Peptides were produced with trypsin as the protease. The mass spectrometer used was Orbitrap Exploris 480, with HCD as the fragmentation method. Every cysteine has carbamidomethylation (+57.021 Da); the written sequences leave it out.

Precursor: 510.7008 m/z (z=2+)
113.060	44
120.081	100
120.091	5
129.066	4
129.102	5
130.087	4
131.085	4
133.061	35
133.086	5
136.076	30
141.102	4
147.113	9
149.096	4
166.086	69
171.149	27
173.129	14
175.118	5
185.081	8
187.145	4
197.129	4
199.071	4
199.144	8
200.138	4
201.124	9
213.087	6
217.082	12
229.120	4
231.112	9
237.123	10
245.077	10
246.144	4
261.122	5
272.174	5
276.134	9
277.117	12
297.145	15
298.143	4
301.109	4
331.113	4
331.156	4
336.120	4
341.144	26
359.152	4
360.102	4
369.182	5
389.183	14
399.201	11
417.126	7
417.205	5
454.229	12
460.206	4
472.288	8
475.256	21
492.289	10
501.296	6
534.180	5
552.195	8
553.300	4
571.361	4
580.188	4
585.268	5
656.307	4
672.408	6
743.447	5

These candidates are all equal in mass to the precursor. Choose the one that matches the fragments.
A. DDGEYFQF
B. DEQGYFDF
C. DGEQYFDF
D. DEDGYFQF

Best fit: D

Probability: 95%
Fragment matches:
120.08  imm(F)
166.09  y1
136.08  imm(Y)
217.08  a2
277.12  y2-NH3
245.08  b2
276.13  y2-H2O
552.20  a5
417.13  b4
580.19  b5
336.12  int. DGY
360.10  b3